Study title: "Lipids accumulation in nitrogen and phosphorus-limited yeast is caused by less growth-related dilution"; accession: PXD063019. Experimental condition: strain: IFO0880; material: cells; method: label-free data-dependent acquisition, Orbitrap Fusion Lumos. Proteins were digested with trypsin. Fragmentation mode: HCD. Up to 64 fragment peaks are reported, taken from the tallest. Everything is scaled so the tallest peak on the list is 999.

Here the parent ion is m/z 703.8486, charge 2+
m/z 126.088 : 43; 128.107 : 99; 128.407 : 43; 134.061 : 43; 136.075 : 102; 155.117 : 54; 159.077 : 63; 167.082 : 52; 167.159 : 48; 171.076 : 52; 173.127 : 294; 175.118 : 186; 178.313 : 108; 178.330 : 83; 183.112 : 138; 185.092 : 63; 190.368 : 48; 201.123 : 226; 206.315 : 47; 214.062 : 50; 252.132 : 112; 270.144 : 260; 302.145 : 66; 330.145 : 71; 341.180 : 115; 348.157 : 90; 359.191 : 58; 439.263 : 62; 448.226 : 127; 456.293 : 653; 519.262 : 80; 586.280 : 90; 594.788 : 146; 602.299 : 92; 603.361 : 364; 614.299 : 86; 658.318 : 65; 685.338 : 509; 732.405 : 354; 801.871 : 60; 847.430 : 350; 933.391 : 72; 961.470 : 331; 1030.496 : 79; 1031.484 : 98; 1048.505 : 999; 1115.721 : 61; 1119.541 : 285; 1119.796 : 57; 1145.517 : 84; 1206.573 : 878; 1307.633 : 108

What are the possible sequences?
1) VTSASNDEFPALR 99%

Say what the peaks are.
* 175.118 = y1 +R
* 456.293 = y4 +PAL
* 603.361 = y5 +F
* 732.405 = y6 +E
* 847.430 = y7 +D
* 961.470 = y8 +N
* 1048.505 = y9 +S
* 1119.541 = y10 +A
* 1206.573 = y11 +S
* 1307.633 = y12 +T
* 201.123 = b2 +VT
* 359.191 = b4 +SA
* 439.263 = y4-NH3
* 1030.496 = y9-H2O
* 1031.484 = y9-NH3
* 594.788 = y11-H2O++
* 183.112 = b2-H2O
* 270.144 = b3-H2O
* 341.180 = b4-H2O
* 933.391 = b9-H2O
* 173.127 = a2
* 159.077 = internal-SA

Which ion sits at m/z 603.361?
It is y5 at m/z 603.361: the last 5 residues (FPALR), charge 1+.

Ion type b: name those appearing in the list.
b2 and b4.